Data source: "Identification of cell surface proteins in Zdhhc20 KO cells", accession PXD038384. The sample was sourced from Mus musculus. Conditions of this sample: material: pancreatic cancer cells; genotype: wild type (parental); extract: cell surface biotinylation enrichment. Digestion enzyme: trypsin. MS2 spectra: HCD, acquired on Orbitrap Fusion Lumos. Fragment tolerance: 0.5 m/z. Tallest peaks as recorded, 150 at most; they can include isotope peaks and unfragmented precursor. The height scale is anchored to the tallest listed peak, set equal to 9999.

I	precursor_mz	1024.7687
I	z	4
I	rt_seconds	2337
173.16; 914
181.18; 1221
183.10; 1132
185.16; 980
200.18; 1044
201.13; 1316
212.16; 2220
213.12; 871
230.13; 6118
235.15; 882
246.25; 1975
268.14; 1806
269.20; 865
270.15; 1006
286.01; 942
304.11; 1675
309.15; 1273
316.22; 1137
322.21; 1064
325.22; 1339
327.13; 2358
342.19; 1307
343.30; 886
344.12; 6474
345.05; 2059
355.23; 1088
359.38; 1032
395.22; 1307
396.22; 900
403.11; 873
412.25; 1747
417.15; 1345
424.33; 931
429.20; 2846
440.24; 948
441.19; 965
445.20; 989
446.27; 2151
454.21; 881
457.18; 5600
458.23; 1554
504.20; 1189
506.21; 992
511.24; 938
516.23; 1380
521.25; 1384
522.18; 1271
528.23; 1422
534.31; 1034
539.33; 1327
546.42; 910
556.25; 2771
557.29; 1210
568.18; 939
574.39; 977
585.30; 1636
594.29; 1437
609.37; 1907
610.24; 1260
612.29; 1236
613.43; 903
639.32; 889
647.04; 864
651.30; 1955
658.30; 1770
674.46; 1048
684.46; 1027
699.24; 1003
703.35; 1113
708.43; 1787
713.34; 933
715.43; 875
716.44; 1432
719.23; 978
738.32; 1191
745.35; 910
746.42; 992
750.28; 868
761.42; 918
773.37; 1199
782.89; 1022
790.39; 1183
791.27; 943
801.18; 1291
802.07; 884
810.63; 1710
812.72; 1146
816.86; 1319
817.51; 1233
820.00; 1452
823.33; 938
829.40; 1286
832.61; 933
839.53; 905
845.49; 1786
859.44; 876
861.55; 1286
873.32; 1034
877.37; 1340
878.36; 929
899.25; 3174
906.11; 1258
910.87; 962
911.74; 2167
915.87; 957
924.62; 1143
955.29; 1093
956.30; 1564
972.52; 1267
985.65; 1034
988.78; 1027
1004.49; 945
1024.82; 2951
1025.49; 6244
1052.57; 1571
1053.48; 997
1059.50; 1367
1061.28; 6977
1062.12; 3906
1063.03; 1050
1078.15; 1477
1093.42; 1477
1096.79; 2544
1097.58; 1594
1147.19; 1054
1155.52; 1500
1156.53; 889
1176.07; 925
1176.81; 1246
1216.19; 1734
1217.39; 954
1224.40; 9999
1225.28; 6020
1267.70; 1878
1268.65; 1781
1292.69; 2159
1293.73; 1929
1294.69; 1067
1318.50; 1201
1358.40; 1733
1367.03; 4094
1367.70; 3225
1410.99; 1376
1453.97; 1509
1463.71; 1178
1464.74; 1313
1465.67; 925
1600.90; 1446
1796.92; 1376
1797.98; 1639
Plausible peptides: {"DNNIVYASISLSSPTSPGTAPNLPVHGNPQEETVYSIVK": "99%"}
Modifications: none
Formula: C180H283N47O62
Theoretical neutral mass: 4095.0437 Da
Precursor error: +0.5 ppm
Share of listed intensity explained: 37%
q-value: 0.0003
Residues the ladder does not order: D1-N2, Y6-A7, I9-L11, P14-T15, P17-G18, P21-L23, P24-V25, G27-N28, P29-T33, V38-K39
Fragment ions: 246.25 is y2; 359.38 is y3; 446.27 is y4; 609.37 is y5; 708.43 is y6; 1292.69 is y11; 1463.71 is y13; 1600.90 is y14; 1796.92 is y16; 899.25 is y16^2+; 1061.28 is y19^2+; 1096.79 is y20^2+; 1147.19 is y21^2+; 1224.40 is y23^2+; 1267.70 is y24^2+; 1367.03 is y26^2+; 1453.97 is y28^2+; 230.13 is b2; 344.12 is b3; 457.18 is b4; 556.25 is b5; 790.39 is b7; 877.37 is b8; 988.78 is b20^2+; 327.13 is b3-NH3; 773.37 is b7-NH3; 859.44 is b8-H2O; 972.52 is b9-H2O; 1059.50 is b10-H2O; 429.20 is a4 or y4-NH3; 458.23 is b4 M+1; 557.29 is b5 M+1; 878.36 is b8 M+1; 1293.73 is y11 M+1; 1464.74 is y13 M+1; 1797.98 is y16 M+1